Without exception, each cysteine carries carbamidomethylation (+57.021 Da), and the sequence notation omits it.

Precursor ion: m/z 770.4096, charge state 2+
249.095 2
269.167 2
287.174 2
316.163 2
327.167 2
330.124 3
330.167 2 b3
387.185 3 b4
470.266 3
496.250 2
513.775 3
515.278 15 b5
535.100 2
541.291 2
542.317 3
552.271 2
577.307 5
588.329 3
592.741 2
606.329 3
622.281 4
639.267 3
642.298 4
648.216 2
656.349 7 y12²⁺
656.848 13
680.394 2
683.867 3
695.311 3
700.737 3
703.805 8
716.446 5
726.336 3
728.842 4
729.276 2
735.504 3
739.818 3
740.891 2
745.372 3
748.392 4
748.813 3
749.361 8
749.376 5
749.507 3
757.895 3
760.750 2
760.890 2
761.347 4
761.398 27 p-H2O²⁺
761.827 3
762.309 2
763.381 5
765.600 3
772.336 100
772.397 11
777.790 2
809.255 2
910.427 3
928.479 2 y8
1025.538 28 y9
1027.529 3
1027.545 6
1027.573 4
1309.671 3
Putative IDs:
1) EVTGKPTTAHITER | 0.90
Monoisotopic mass: 1538.8053 Da; Error: -0.4 ppm; Residues whose order the peaks leave open: E1-V2, T7-R14

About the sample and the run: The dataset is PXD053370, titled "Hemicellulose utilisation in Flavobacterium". The sample derives from Flavobacterium sp. F52. Proteins were digested with trypsin. Instrument = Orbitrap Fusion.